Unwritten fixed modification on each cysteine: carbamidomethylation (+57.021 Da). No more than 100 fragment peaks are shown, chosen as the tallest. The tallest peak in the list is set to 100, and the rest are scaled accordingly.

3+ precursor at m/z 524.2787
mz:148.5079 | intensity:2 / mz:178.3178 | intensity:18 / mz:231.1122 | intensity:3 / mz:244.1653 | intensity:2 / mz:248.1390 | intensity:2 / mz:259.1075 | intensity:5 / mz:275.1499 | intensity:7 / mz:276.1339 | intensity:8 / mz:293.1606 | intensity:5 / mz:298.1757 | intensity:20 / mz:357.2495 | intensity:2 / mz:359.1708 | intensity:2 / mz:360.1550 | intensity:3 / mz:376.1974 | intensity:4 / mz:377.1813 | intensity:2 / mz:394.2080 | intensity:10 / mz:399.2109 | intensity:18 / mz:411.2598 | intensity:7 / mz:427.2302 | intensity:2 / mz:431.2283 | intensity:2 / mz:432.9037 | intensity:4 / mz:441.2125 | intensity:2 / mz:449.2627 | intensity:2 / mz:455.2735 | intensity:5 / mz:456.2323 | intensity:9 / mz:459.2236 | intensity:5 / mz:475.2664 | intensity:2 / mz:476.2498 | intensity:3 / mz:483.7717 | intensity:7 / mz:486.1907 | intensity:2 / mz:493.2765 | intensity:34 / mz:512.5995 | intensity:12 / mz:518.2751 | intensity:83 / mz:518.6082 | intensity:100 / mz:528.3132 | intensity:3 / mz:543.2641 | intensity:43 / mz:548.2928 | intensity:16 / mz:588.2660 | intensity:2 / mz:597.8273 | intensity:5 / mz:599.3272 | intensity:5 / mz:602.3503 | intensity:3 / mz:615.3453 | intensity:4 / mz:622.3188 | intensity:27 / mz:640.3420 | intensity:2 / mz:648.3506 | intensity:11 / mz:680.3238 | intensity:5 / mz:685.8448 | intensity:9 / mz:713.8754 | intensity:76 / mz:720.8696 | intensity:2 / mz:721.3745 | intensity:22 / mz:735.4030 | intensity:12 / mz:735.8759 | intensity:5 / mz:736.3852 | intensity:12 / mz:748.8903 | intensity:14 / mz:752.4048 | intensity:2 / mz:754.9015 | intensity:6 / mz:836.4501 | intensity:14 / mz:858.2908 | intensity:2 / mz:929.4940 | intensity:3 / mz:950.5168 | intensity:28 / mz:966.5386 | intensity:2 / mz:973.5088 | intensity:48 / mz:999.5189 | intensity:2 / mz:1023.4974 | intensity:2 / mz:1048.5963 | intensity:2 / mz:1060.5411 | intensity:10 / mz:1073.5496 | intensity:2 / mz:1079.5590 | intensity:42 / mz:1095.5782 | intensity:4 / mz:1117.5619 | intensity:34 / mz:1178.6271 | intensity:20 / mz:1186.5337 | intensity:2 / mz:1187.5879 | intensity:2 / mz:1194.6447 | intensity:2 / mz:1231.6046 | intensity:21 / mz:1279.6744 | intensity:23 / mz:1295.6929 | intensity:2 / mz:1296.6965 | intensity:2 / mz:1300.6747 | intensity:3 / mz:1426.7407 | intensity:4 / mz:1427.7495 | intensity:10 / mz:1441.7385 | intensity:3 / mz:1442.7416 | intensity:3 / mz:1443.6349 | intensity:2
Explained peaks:
- y2, 244.1653
- a2, 248.1390
- b2-NH3, 259.1075
- b2, 276.1339
- c2, 293.1606
- y3, 357.2495
- b3-H2O, 359.1708
- b3-NH3, 360.1550
- b3, 377.1813
- c3, 394.2080
- y8²⁺, 427.2302
- z4, 455.2735
- b4-NH3, 459.2236
- b4, 476.2498
- y9²⁺, 483.7717
- c4, 493.2765
- precursor-H2O³⁺, 518.2751
- precursor-NH3³⁺, 518.6082
- y5, 528.3132
- y10²⁺, 548.2928
- b5-NH3, 588.2660
- y11²⁺, 597.8273
- z6, 599.3272
- y6, 615.3453
- c5, 622.3188
- z12²⁺, 640.3420
- y12²⁺, 648.3506
- z13²⁺, 713.8754
- c13²⁺, 721.3745
- c6, 735.4030
- z7, 736.3852
- y7, 752.4048
- c7, 836.4501
- z9, 950.5168
- y9, 966.5386
- c8, 973.5088
- c9, 1060.5411
- z10, 1079.5590
- y10, 1095.5782
- c10, 1117.5619
- z11, 1178.6271
- y11, 1194.6447
- c11, 1231.6046
- z12, 1279.6744
- y12, 1295.6929
- y12 iso1, 1296.6965
- z13, 1426.7407
- z13+H, 1427.7495
- c13, 1441.7385
- c13 iso1, 1442.7416
Top candidate: QFTVELTHSGNLPK
Match confidence: 99%
Calculated mass: 1569.8151 Da | Precursor mass error: -0.5 ppm | Backbone bonds with an ion: 13 of 13 | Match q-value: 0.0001 | Neutral mass: 1569.814 Da | Residues the ladder does not order: none

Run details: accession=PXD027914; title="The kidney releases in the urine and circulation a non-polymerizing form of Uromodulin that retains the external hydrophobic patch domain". Sample conditions: organism: Homo sapiens; method: Orbitrap Fusion Lumos, trypsin digest, EThcD. Peptides were produced with trypsin as the protease. The technique used to fragment the peptides was EThcD.